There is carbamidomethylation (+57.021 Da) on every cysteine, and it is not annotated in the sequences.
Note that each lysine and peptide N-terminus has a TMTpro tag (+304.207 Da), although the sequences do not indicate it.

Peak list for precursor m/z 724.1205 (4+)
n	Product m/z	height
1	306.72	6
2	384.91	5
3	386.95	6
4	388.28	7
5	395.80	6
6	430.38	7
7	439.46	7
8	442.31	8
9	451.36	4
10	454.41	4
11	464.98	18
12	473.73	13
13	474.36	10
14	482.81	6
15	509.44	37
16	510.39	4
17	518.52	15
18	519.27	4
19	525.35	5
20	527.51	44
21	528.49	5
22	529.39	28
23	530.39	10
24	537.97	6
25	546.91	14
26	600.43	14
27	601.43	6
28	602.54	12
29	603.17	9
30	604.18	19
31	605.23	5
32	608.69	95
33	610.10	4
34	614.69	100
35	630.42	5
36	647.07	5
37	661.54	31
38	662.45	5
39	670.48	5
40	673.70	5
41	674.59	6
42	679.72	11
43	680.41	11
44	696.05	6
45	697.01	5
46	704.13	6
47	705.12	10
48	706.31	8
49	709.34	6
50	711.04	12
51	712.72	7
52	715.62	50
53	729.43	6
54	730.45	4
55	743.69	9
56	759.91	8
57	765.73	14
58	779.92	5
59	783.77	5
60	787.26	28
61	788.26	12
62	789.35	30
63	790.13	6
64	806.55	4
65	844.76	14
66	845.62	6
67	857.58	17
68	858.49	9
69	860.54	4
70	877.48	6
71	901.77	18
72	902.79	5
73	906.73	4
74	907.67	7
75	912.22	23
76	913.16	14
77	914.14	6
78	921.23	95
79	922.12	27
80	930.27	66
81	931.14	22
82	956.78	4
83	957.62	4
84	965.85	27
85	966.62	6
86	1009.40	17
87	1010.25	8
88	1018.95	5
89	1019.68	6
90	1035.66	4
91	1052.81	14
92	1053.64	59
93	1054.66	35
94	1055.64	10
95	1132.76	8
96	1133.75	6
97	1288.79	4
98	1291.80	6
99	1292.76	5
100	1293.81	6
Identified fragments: b12²⁺ at 921.23, y15²⁺ at 930.27, y10 at 1053.64, y10²⁺ at 527.51, y10 M+1 at 1054.66, b10²⁺ at 661.54, b17³⁺ at 789.35, y12²⁺ at 787.26, y5 at 529.39, y16²⁺ at 965.85, b12-H2O²⁺ at 912.22, b9²⁺ at 604.18, y14²⁺ at 901.77, y8 at 857.58, y17²⁺ at 1009.40, b7²⁺ at 518.52, y6 at 600.43, y13²⁺ at 844.76, y18²⁺ at 1052.81, b8²⁺ at 546.91, b16³⁺ at 765.73, a3 at 602.54, y5 M+1 at 530.39, b11²⁺ at 705.12, y8 M+1 at 858.49, y11²⁺ at 743.69, y19²⁺ at 1132.76, b1 at 442.31, y6 M+1 at 601.43, y7 at 729.43, b5 at 877.48, b3 at 630.42
Best match: HTSCSSAGNDSKPVQEAPSVAR (high)
Modified residues: only the fixed ones | Formula: C107[13C]14H199N33[15N]4O42S | Mass error: -4.0 ppm | Cleavages seen: 15 of 21 | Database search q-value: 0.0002 | Species: Homo sapiens | Measured neutral mass: 2892.453 Da

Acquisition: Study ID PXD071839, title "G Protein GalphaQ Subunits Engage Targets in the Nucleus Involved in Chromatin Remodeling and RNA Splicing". organism=Homo sapiens. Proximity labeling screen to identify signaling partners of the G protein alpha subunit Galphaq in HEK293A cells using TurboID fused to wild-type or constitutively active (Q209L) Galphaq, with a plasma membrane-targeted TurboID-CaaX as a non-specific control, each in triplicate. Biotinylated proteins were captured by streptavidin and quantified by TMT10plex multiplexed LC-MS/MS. The sample: strain: HEK293A; material: cells; extract: streptavidin pulldown of biotinylated proteins; multiplexed conditions: Galphaq(Q209L)-TurboID, Galphaq(wild type)-TurboID, TurboID-CaaX control. Proteins were cut into peptides with trypsin. Spectra were acquired by CID fragmentation; the instrument was Orbitrap Fusion. Low-resolution MS/MS; allow 0.5 m/z on fragment masses.